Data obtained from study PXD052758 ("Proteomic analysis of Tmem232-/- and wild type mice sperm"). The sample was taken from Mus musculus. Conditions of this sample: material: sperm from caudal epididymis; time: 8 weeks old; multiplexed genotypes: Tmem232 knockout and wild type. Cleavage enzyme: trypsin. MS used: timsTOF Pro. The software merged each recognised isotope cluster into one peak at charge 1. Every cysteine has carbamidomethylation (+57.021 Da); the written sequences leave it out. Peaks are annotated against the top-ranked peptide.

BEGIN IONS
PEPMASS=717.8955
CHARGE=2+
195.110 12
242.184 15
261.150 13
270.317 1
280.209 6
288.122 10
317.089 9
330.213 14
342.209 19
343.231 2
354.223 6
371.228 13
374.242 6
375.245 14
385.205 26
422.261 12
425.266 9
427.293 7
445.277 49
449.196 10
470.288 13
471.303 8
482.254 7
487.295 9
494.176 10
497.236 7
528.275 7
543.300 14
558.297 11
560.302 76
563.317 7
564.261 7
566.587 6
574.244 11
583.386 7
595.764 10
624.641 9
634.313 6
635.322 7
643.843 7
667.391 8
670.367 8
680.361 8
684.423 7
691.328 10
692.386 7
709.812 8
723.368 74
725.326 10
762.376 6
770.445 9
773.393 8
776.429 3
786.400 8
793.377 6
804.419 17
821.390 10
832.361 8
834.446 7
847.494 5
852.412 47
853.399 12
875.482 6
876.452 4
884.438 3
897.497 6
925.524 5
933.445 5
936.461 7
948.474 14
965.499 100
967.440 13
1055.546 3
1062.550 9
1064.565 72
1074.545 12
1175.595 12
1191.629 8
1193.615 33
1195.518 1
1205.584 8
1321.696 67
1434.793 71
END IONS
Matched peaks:
- 374.242: y4
- 445.277: y5 +A
- 560.302: y6 +N[Deamidated]
- 723.368: y7 +Y
- 852.412: y8 +E
- 965.499: y9 +L
- 1064.565: y10 +V
- 1193.615: y11 +E
- 1321.696: y12 +K
- 242.184: b2 +LK
- 371.228: b3 +E
- 470.288: b4 +V
- 583.386: b5 +L
- 875.482: b7 +EY
- 948.474: y9-NH3
- 1175.595: y11-H2O
- 343.231: a3
- 847.494: a7
- 1434.793: precursor
Candidates, best first:
1. LKEVLEYN[Deamidated]ALGGK	near certain
Chemical formula: C65H107N15O21 | Theoretical neutral mass: 1433.7766 Da | Error: -0.1 ppm | Matched intensity: 55% | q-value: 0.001 | Protein match: Farnesyl pyrophosphate synthase (Fdps, Q920E5) | Position in protein: 45-57 | Order taken from the database: L10-K13